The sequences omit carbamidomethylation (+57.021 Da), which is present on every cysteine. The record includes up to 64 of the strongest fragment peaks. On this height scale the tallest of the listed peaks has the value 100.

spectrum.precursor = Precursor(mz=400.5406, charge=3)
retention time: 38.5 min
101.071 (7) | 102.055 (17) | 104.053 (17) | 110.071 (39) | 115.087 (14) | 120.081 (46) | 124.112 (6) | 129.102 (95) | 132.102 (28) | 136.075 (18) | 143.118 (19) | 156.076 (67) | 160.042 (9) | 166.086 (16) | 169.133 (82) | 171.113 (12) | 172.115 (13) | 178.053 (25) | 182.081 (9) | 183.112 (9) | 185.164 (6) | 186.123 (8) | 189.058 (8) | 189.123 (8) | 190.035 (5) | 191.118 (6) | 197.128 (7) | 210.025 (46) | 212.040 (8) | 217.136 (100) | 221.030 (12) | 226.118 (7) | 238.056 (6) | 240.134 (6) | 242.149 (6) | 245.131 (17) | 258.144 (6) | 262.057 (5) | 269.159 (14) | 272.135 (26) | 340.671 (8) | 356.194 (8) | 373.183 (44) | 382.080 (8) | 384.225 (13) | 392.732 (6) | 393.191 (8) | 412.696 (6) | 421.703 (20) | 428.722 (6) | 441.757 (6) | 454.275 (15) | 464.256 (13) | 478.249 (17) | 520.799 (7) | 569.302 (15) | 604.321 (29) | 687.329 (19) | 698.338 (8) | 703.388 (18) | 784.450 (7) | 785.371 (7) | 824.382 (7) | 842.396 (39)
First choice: IMIGSEDGKIH (99%)
Molecular formula: C51H86N14O17S; Monoisotopic mass: 1198.6016 Da; Matched intensity: 36%; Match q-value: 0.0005; Protein: WD repeat-containing protein 82 (WDR82, Q6UXN9); Protein's organism: Homo sapiens; Measured neutral mass: 1198.600 Da; Peptide ends: one end was not made by the enzyme; Residues whose order the peaks leave open: I1-M2, G8-K9
Ion assignments: 217.136 is a2, 156.076 is y1, 110.071 is H immonium, 842.396 is y8, 421.703 is y8^2, 104.053 is M immonium, 245.131 is b2, 102.055 is E immonium, 478.249 is y9^2, 569.302 is y5, 454.275 is y4, 269.159 is y2, 340.671 is y6-H2O^2, 393.191 is y7^2, 698.338 is y6, 824.382 is y8-H2O, 785.371 is y7, 412.696 is y8-H2O^2, 240.134 is int(IGS-H2O), 258.144 is int(IGS)

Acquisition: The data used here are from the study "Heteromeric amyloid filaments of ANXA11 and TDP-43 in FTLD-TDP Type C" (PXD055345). Material from Homo sapiens was analysed. Sample conditions: material: prefrontal cortex, sarkosyl-insoluble filament extract; clinical group: FTLD-TDP type C; extract: sarkosyl-insoluble, chymotrypsin digest; fraction: 2. Digestion was done with chymotrypsin. The fragmentation method was HCD, and the measurements were made on Q Exactive Plus.